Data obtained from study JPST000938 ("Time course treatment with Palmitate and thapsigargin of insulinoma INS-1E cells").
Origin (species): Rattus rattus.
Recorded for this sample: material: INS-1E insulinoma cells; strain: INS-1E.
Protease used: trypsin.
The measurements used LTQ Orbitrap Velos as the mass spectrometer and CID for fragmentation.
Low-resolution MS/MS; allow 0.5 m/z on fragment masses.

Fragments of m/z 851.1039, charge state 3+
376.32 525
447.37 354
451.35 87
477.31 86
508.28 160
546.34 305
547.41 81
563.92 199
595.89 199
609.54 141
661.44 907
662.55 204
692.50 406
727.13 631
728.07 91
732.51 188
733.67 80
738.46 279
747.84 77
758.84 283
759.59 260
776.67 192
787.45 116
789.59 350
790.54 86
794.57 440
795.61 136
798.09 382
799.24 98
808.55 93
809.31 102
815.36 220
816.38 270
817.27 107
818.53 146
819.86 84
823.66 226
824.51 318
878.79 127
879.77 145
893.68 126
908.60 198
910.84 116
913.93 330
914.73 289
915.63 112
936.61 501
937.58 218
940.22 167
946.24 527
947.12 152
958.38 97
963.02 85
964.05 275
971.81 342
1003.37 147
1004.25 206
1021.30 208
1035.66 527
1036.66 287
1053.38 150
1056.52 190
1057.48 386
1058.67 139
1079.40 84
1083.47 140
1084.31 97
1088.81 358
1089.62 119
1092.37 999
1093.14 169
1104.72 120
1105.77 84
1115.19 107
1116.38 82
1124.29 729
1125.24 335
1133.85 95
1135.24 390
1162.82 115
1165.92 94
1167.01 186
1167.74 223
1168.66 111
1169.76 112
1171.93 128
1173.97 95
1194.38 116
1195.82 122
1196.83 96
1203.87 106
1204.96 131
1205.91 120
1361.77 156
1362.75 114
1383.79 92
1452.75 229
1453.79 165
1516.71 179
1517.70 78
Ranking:
1) [+304.2054]-AAVDAGFVPNDM[+15.9949]QVGQTGK[+304.2054] + a sodium ion in place of a proton (+21.982 Da) (site open) 90%
From protein: Electron transfer flavoprotein subunit alpha, mitochondrial (Etfa, P13803)
Residues: 250-268
Precursor neutral mass: 2550.290 Da
Annotated peaks:
  376.32 b1+
  447.37 b2+
  451.35 y1+
  508.28 y2+
  546.34 b3+
  547.41 b3+ isotope
  609.54 y3+
  661.44 b4+
  662.55 b4+ isotope
  692.50 b11++
  732.51 b5+
  733.67 b5+ isotope
  789.59 b6+
  790.54 b6+ isotope
  794.57 y5+
  795.61 y5+ isotope
  808.55 y12++
  879.77 b14++
  893.68 y6+
  910.84 y14++
  936.61 b7+
  937.58 b7+ isotope
  946.24 y15++
  971.81 b16++
  1035.66 b8+
  1036.66 b8+ isotope
  1053.38 y17++
  1088.81 y18++
  1168.66 y8+
  1383.79 b11+
  1516.71 y11+
  1517.70 y11+ isotope